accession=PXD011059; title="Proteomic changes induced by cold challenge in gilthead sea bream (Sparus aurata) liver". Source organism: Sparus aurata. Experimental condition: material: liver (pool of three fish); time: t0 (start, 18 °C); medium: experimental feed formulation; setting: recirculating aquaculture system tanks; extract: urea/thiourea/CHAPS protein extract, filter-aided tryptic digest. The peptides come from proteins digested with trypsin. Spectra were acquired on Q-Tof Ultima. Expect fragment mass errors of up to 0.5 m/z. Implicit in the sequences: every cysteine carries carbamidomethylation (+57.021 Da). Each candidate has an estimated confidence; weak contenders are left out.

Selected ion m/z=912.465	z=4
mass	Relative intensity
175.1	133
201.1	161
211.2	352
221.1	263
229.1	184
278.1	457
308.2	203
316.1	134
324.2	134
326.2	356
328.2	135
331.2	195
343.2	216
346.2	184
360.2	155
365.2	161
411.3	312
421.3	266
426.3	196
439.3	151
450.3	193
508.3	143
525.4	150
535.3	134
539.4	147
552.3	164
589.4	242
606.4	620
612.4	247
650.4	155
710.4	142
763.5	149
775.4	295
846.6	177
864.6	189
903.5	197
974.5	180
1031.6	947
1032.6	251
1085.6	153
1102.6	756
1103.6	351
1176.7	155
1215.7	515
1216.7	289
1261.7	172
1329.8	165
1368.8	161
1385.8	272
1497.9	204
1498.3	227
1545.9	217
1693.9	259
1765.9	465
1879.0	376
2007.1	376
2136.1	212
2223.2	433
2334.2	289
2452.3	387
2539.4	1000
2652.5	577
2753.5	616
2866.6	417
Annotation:
175.1,y1 +R
331.2,y2 +R
535.3,y4 +FG
606.4,y5 +A
1176.7,y9
1765.9,y14
1879.0,y15 +L
2007.1,y16 +K
2136.1,y17 +E
2223.2,y18 +S
2452.3,y20 +TQ
2539.4,y21 +S
2652.5,y22 +I
2753.5,y23 +T
2866.6,y24 +L
1497.9,y26^2 +GA
229.1,b2 +MP
326.2,b3 +P
439.3,b4 +L
552.3,b5 +L
710.4,b7 +TG
2334.2,y19-NH3
211.2,b2-H2O
308.2,b3-H2O
421.3,b4-H2O
763.5,b8-H2O
Candidate: MPPLLTGALTISTQSEKLWAFANYEYDAFGRR
Conf.: almost certain
Formula: C167H252N42O48S
Monoisotopic mass: 3645.8290 Da
Cleavages seen: 21 of 31
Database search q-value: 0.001
Taxon: Sparus aurata
Stretches of unproven order: M1-P2, T13-Q14, W19-N23, Y24-D27, F29-G30